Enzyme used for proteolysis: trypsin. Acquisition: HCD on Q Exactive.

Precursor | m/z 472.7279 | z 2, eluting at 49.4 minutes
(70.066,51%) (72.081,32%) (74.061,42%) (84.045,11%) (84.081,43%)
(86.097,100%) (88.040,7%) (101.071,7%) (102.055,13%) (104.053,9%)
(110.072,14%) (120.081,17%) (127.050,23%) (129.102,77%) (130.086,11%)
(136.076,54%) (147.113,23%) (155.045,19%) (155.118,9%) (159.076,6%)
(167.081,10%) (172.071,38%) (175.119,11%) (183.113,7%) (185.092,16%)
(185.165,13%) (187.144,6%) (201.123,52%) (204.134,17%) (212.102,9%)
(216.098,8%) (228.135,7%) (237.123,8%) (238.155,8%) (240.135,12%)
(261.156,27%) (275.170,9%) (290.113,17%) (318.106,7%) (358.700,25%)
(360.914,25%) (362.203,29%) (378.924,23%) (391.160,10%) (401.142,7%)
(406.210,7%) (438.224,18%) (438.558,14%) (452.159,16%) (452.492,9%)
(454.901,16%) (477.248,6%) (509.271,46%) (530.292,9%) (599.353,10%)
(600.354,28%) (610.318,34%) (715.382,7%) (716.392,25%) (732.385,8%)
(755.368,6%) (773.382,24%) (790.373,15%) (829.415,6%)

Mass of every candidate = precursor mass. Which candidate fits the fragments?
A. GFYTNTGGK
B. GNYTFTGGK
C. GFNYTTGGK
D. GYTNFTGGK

GNYTFTGGK, listed as B. Number of matched b and y ions: 4 for A, 8 for B, 4 for C and 5 for D.

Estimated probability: 0.99
Peak identities: 147.113 (y1) | 204.134 (y2) | 261.156 (y3) | 362.203 (y4) | 509.271 (y5) | 610.318 (y6) | 773.382 (y7) | 172.071 (b2) | 129.102 (y1-H2O) | 130.086 (y1-NH3) | 755.368 (y7-H2O) | 155.045 (b2-NH3) | 318.106 (b3-NH3) | 216.098 (int(TGG)) | 74.061 (immonium T) | 84.081 (immonium K-NH3) | 120.081 (immonium F) | 136.076 (immonium Y)